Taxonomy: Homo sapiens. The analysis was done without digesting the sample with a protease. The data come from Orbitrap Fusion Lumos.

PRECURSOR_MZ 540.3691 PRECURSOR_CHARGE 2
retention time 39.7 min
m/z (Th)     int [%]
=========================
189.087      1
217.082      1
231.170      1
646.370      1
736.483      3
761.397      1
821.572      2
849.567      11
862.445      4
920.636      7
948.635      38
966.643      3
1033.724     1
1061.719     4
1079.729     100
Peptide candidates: {"(pyro)-QVKRKILVL": "90%"}
Modifications: cyclisation to pyroglutamate on the N-terminus | Calculated monoisotopic mass: 1078.7226 Da | Precursor mass error: +0.9 ppm | Cleavages seen: 3 of 8 | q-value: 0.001 | Measured neutral mass: 1078.724 Da
Matched peaks:
- y2, 231.170
- b6, 736.483
- b7, 849.567
- b8, 948.635
- a7, 821.572
- a8, 920.636
- prec, 1079.729